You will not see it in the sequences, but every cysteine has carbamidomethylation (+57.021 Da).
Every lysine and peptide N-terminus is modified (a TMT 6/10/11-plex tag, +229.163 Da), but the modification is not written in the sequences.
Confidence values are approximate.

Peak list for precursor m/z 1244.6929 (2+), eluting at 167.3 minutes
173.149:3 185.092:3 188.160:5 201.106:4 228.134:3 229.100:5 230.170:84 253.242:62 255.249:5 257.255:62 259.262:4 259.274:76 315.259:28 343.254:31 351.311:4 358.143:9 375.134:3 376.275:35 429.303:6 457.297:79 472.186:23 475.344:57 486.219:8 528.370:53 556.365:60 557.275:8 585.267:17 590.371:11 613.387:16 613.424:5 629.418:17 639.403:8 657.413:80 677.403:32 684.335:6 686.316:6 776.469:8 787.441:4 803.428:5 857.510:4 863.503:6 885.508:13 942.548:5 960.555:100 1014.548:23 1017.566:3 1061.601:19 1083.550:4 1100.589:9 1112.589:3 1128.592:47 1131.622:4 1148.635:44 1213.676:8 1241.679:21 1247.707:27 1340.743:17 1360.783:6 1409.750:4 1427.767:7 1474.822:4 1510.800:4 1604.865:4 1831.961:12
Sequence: INVTPMENIVSTPSVSDVK
Match confidence: 0.99
Mods: only the fixed ones; Theoretical neutral mass: 2487.3660 Da; Mass error: +2.1 ppm; Intensity explained: 78%; Cleavages seen: 17 of 18; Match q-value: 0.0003; Order taken from the database: P5-M6
Peak identities: 185.092 is internal PS, 201.106 is internal PM-CO, 228.134 is internal NI, 229.100 is internal PM, 230.170 is cleaved tag, 315.259 is a1, 343.254 is b1, 358.143 is internal PME, 375.134 is internal MEN, 376.275 is y1, 429.303 is a2, 457.297 is b2, 472.186 is internal PMEN, 475.344 is y2, 486.219 is internal PSVSD, 528.370 is a3, 556.365 is b3, 585.267 is internal PMENI, 590.371 is y3, 629.418 is a4, 639.403 is b4-H2O, 657.413 is b4, 677.403 is y4, 684.335 is internal PMENIV, 776.469 is y5, 857.510 is a6, 863.503 is y6, 885.508 is b6, 942.548 is y7-H2O, 960.555 is y7, 1014.548 is b7, 1061.601 is y8, 1100.589 is a8, 1128.592 is b8, 1148.635 is y9, 1213.676 is a9, 1241.679 is b9, 1247.707 is y10, 1340.743 is b10, 1360.783 is y11, 1427.767 is b11, 1474.822 is y12, 1510.800 is b12-H2O, 1831.961 is y15

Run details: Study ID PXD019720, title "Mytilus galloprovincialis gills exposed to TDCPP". The sample material stems from Mytilus galloprovincialis. Experimental condition: run type: fraction series; material: gills; mixed conditions: control, solvent control (acetone) and TDCPP 10 µg/L at 7 and 28 days; extract: high pH reversed-phase peptide fraction; fraction: fraction 5. Protease for the digest: trypsin. Spectrometer: LTQ Orbitrap Elite.